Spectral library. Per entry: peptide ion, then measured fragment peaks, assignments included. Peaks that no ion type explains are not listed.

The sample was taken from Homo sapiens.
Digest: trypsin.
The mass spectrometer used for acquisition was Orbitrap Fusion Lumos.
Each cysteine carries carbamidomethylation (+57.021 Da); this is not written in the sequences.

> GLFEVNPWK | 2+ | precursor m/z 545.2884
120.0800 962 imm F
129.1016 54 y1-H2O
130.0853 43 y1-NH3
143.1170 999 a2
147.1119 89 y1
159.0909 59 imm W
171.1120 193 b2
212.1024 16 int. NP
214.1179 34 int. VN
249.1225 317 int. FE-CO
256.1437 65 int. PW-CO
277.1173 392 int. FE
284.1385 138 int. PW
318.1805 97 b3
333.1915 89 y2
376.1862 33 int. FEV
398.1819 39 int. NPW
412.2340 39 y3-H2O
419.2278 16 a4
430.2440 742 y3
447.2232 52 b4
451.2307 19 y7-H2O²⁺
460.2371 88 y7²⁺
490.2297 40 int. FEVN
527.2644 82 y4-NH3
536.2860 20 p-H2O²⁺
643.3548 691 y5
754.3862 115 y6-H2O
772.3968 719 y6
901.4576 16 y7-H2O
902.4414 21 y7-NH3
919.4648 838 y7
Chance of being right: 99%

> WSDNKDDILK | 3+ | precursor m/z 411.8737
129.1015 810 y1-H2O
130.0855 516 y1-NH3
147.1120 787 y1
159.0909 999 imm W
246.1263 110 a2
260.1962 315 y2
373.2827 158 y3
423.2385 133 y7²⁺
472.2366 120 y8-NH3²⁺
488.3055 151 y4
524.2708 163 y9²⁺
603.3331 304 y5
731.4319 120 y6
844.3041 150 b7-NH3
Chance of being right: 99%